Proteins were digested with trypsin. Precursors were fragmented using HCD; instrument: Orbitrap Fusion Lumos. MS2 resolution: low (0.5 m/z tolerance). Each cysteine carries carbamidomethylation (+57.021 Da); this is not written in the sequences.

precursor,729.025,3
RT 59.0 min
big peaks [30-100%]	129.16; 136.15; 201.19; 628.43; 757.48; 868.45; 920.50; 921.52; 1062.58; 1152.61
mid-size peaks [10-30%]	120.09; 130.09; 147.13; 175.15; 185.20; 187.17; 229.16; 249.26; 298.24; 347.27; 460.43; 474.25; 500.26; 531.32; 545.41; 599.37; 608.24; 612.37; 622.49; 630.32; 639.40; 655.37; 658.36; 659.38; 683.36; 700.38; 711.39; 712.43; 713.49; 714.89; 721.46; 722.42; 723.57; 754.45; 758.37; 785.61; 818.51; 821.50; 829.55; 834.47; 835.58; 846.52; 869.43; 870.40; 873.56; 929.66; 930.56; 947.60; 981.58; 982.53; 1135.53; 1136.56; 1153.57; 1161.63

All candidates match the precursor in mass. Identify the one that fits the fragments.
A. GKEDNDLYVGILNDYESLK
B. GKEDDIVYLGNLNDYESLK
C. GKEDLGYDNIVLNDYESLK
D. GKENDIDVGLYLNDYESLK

B
Match counts for b and y ions: 8 for A, 14 for B, 9 for C and 8 for D.

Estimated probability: 0.99
Assigned peaks: 129.16 is y1-H2O; 136.15 is immonium Y; 147.13 is y1; 298.24 is b3-NH3; 347.27 is y3; 630.32 is a6; 639.40 is y5; 658.36 is b6; 714.89 is y12++; 754.45 is y6; 757.48 is b7; 758.37 is b7 isotope; 846.52 is b15-H2O++; 868.45 is y7; 869.43 is y7 isotope; 920.50 is b8; 921.52 is b8 isotope; 981.58 is y8; 1135.53 is y10-NH3; 1136.56 is y10-NH3 isotope; 1152.61 is y10; 1153.57 is y10 isotope